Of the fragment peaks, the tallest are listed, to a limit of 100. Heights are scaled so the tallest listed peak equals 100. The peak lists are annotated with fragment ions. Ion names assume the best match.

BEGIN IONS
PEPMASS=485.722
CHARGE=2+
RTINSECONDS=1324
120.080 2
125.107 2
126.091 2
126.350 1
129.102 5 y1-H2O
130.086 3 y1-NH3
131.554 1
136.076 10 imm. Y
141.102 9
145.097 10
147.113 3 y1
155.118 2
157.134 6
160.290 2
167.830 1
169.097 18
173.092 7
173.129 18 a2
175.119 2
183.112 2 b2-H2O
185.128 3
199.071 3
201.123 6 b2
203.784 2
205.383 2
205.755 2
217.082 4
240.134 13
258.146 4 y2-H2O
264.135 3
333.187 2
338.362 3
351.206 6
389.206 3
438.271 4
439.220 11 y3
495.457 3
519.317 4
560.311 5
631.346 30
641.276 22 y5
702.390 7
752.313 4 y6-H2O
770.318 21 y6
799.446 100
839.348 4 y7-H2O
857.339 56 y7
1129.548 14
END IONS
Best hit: LSESDYEK [very high]
Formula: C41H63N9O18; Backbone bonds with an ion: 5 of 7; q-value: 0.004; Protein match: Centromere protein F (CENPF, P49454); Protein's organism: Homo sapiens; Measured neutral mass: 969.429 Da; Order not shown by the fragments: S4-D5, Y6-E7
Probable co-eluting peptide: TAPAANLASR (2+), giving b2 173.092, y1 175.119, y3 333.187, y5 560.311, y7 702.390, y8 799.446

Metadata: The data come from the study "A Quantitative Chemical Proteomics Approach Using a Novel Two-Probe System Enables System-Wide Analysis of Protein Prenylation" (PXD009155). The study's record names Homo sapiens and Mus musculus. Protein cleavage by trypsin. MS/MS acquired on Q Exactive.